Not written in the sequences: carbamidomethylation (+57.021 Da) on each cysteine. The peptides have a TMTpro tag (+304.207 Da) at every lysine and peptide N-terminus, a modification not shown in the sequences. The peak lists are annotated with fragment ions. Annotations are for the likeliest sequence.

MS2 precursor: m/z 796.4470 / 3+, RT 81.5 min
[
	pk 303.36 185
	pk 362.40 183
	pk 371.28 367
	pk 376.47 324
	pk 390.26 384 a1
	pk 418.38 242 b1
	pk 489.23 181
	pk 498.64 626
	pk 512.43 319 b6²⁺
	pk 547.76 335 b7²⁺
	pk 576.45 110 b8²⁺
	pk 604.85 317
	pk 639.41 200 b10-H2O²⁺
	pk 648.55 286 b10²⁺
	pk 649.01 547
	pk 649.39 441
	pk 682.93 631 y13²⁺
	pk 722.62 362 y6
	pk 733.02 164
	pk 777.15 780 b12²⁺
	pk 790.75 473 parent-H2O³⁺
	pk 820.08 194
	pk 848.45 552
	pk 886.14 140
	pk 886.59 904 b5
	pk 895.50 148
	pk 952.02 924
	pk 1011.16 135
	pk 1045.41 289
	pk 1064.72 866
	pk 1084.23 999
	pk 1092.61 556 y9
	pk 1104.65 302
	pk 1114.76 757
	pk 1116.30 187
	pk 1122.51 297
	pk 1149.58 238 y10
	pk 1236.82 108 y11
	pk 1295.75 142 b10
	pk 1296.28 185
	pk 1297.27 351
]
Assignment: LQQVLHAGSGPCLPHLLSR (99%)
Modified residues: only the fixed ones | Elemental formula: C99[13C]7H176N30[15N]2O28S | Intensity explained: 39% | Cleavages seen: 9 of 18 | Precursor neutral mass: 2386.319 Da | Residues whose order the peaks leave open: Q2-L5, P11-C12, P14-R19

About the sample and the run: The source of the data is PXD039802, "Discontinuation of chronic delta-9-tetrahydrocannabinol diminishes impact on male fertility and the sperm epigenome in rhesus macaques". Organism: Macaca mulatta. Recorded for this sample: run type: fraction series; material: seminal fluid; mixed conditions: pre-THC, moderate THC, heavy THC and post-discontinuation samples plus pooled reference. The digesting enzyme was trypsin. Measured on Orbitrap Fusion. Fragments were measured at unit resolution, so match them within 0.5 m/z.